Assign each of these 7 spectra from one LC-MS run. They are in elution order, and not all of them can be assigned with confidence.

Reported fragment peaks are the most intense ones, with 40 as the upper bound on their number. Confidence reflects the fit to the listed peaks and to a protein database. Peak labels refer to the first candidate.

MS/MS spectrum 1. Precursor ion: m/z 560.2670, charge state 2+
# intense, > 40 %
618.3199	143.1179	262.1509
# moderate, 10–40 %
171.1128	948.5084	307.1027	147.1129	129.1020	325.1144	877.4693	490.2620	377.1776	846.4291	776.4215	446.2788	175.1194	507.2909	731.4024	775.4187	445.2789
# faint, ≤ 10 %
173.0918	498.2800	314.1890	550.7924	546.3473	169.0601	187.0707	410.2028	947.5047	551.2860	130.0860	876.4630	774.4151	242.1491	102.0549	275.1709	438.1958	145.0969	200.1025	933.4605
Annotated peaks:
- y1 +R, 175.1194
- y2 +S, 262.1509
- y3 +D, 377.1776
- y4 +I, 490.2620
- y6 +GA, 618.3199
- y7 +I, 731.4024
- y8 +S(fo), 846.4291
- y9 +S, 933.4605
- b2 +EG, 187.0707
- b2-18, 169.0601
- a1, 102.0549
- internal-IGA, 242.1491
Matches: {"EGSS(fo)IGAIDSR": 0.90}
Molecular formula: C44H74N14O20 | Backbone bonds with an ion: 8 of 10

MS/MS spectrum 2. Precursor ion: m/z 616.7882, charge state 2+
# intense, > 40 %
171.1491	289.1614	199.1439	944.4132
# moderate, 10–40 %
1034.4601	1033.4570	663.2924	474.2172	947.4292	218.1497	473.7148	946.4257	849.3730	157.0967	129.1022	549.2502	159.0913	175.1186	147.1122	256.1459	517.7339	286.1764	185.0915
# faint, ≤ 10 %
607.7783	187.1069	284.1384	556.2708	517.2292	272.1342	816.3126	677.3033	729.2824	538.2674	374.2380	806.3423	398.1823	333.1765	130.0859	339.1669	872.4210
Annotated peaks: -
Matches: no peptide assigned

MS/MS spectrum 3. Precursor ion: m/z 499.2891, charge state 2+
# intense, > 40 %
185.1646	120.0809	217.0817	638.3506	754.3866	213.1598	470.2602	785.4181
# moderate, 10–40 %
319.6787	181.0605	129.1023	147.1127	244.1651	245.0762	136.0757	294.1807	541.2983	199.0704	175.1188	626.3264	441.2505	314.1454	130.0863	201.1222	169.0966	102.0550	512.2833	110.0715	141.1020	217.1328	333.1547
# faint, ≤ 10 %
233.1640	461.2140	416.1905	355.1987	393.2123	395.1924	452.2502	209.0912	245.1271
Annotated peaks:
- y1 +K, 147.1127
- y2 +P, 244.1651
- y4 +PT(fo), 470.2602
- y5 +A, 541.2983
- y6 +P, 638.3506
- y6^2+, 319.6787
- y7 +F, 785.4181
- y7^2+, 393.2123
- b2 +VI, 213.1598
- y1-18, 129.1023
- y1-17, 130.0863
- y3-18, 355.1987
- y4-18, 452.2502
- a2, 185.1646
- internal-PA-28, 141.1020
- internal-PA, 169.0966
- internal-FP-28, 217.1328
- internal-FP, 245.1271
- internal-PAPT(fo), 395.1924
- Imm-F, 120.0809
Matches: {"VIFPAPT(fo)PK": 0.90}
Molecular formula: C49H76N10O12 | Backbone bonds with an ion: 6 of 8

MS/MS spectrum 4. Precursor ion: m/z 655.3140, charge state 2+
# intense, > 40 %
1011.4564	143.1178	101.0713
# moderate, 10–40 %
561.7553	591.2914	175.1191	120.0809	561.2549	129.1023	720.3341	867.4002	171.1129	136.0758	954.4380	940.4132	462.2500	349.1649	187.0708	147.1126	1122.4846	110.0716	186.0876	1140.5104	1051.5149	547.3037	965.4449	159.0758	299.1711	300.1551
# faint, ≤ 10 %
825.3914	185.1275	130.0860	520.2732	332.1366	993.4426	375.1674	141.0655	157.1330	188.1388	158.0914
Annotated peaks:
- y1 +R, 175.1191
- y2 +C(pam), 349.1649
- y3 +L, 462.2500
- y4 +E, 591.2914
- y5 +E, 720.3341
- y6 +F, 867.4002
- y7 +S, 954.4380
- y8 +G, 1011.4564
- b2 +GL, 171.1129
- b3 +Q, 299.1711
- y1-17, 158.0914
- y2-17, 332.1366
- y8-18, 993.4426
- y9-17, 1122.4846
- y9-18^2+, 561.2549
- a2, 143.1178
- internal-QG, 186.0876
- Imm-Q, 101.0713
- Imm-F, 120.0809
- y9-18^2+ M+1, 561.7553
Matches: {"GLQGSFEELC(pam)R": 0.90}
Molecular formula: C55H88N16O19S | Backbone bonds with an ion: 9 of 10

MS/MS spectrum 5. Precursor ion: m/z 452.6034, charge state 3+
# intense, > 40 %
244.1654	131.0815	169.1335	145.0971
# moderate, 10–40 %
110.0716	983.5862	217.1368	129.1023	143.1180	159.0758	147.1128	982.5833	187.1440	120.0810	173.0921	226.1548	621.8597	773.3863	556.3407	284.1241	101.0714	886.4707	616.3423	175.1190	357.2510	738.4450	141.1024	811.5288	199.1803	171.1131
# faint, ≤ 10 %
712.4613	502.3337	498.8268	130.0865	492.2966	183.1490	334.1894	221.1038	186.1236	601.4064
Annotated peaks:
- y1 +K, 147.1128
- y2 +P, 244.1654
- y3 +L, 357.2510
- y6 +ELL, 712.4613
- y7 +V, 811.5288
- y8^2+ +K(cam), 498.8268
- y9^2+ +D, 556.3407
- y10^2+ +M, 621.8597
- b6, 773.3863
- b7 +L, 886.4707
- y1-18, 129.1023
- y1-17, 130.0865
- y2-18, 226.1548
- a2, 217.1368
Matches: {"LMDK(cam)VELLLPK": 0.75}

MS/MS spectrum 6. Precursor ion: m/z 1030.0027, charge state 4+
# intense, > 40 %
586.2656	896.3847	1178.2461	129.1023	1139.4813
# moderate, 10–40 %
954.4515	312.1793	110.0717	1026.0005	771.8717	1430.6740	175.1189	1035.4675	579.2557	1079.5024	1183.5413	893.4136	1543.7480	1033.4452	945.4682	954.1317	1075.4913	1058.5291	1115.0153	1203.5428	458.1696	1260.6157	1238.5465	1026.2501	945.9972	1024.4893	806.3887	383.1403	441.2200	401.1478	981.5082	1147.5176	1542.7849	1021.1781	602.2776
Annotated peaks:
- y1 +R, 175.1189
- y2 +H, 312.1793
- y3 +E, 441.2200
- y7, 896.3847
- y8 +H, 1033.4452
- y10 +GL, 1203.5428
- y10^2+, 602.2776
- y13^2+ +PIE, 771.8717
- y18^2+, 1035.4675
- b3 +C(pyrocam)KE, 401.1478
- b4 +G, 458.1696
- b5 +K, 586.2656
- b9, 1058.5291
- b28^2+, 1542.7849
- b3-18, 383.1403
- Imm-H, 110.0717
Matches: {"C(pyrocam)KEGKPVYISLPHFLHASPDVSEPIEGLHPNEDEHR": 0.40}

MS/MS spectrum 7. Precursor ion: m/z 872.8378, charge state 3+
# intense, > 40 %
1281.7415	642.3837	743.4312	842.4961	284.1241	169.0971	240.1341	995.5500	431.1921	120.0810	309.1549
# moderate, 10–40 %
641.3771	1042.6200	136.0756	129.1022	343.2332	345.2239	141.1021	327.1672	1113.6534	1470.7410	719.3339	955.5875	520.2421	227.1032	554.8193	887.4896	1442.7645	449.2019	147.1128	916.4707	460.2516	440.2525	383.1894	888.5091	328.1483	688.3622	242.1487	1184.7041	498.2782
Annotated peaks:
- y1 +K, 147.1128
- y6, 642.3837
- y7 +T, 743.4312
- y8 +V, 842.4961
- y9 +L, 955.5875
- y10 +S, 1042.6200
- y11 +A, 1113.6534
- y12 +A, 1184.7041
- y13 +P, 1281.7415
- y13^2+, 641.3771
- b11, 995.5500
- a2, 129.1022
- internal-PA-28, 141.1021
- internal-PA, 169.0971
- internal-PAA, 240.1341
- internal-GAL, 242.1487
- internal-PAD, 284.1241
- internal-PAAS, 327.1672
- internal-PAASL, 440.2525
Matches: {"VGGINLLT(fo)AGALAGVPAASLVTPADVIK": 0.30, "(fo)-VGGINLLTAGALAGVPAASLVTPADVIK": 0.05}

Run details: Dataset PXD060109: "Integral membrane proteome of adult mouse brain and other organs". Sampled organism(s): Mus musculus. Sample conditions: genotype: wild type; material: heart; extract: integral membrane fraction (carbonate-extracted); time: adult. The protein sample was treated with trypsin for digestion.